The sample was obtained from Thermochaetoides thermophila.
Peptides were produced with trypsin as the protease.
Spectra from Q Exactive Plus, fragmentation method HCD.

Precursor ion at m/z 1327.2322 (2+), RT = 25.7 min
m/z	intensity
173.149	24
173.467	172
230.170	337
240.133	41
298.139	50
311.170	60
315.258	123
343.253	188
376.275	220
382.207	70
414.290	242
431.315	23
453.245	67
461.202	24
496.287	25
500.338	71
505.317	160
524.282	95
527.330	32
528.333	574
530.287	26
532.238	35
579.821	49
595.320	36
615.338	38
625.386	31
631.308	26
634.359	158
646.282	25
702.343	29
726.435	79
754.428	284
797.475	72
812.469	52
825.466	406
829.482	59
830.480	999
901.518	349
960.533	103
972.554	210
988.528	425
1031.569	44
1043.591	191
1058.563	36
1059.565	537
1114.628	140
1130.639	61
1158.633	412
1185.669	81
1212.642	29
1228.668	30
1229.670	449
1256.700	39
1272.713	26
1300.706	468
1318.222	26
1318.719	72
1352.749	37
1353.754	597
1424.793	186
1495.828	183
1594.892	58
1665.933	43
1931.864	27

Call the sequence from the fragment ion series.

The precursor appears at m/z 1327.2322 with charge 2+; its neutral mass is 2652.450 Da.

y series from the C-terminal end, starting value H2O + H+ (19.018):
y1 376.275: +357.257 = K(+229.16)
y2 505.317: +129.042 = E
y3 634.359: +129.042 = E
y5 830.480: +196.121 = a gap consistent with P + V
y6 901.518: +71.038 = A
y7 972.554: +71.036 = A
y8 1043.591: +71.037 = A
y9 1114.628: +71.037 = A
y10 1185.669: +71.041 = A
y11 1256.700: +71.031 = A
y12 1353.754: +97.054 = P
y13 1424.793: +71.039 = A
y14 1495.828: +71.035 = A
y15 1594.892: +99.064 = V
y16 1665.933: +71.041 = A
Going from the last y ion to the whole peptide (MH+): 987.52 = residues left unassigned

b series, N-terminal residue first, counted from a proton (1.007):
b1 343.253: +342.246 = L/I with the terminal +229.16
b2 414.290: +71.037 = A
b3 528.333: +114.043 = N
b4 625.386: +97.053 = P
b5 754.428: +129.042 = E
b6 825.466: +71.038 = A
b7 988.528: +163.062 = Y
b8 1059.565: +71.037 = A
b9 1158.633: +99.068 = V
b10 1229.670: +71.037 = A
b11 1300.706: +71.036 = A

The steps fix (+229.16)-LANPEAYAVAAPAAAAAA{196.121}EEK(+229.16), where a mass stands for residues that they leave open. L is written for L/I.

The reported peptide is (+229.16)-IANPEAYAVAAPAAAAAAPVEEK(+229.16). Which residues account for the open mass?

PV weighs 196.121, for the gap of 196.121.
Its calculated mass is 2652.453 Da, and the precursor gives 2652.450.

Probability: 0.99
Assignments:
230.170	intact tag
240.133	int(AAP)
298.139	int(PEA)
311.170	int(AAPA)
315.258	a1
343.253	b1
376.275	y1
382.207	int(PAAAA)
414.290	b2
453.245	int(PAAAAA)
461.202	int(PEAY)
500.338	a3
505.317	y2
528.333	b3
532.238	int(PEAYA)
625.386	b4
631.308	int(PEAYAV)
634.359	y3
726.435	a5
754.428	b5
797.475	a6
812.469	y5-H2O
825.466	b6
830.480	y5
901.518	y6
960.533	a7
972.554	y7
988.528	b7
1031.569	a8
1043.591	y8
1059.565	b8
1114.628	y9
1130.639	a9
1158.633	b9
1185.669	y10
1212.642	b10-NH3
1229.670	b10
1256.700	y11
1272.713	a11
1300.706	b11
1318.222	precursor-H2O(2+)
1318.719	precursor-NH3(2+)
1353.754	y12
1424.793	y13
1495.828	y14
1594.892	y15
1665.933	y16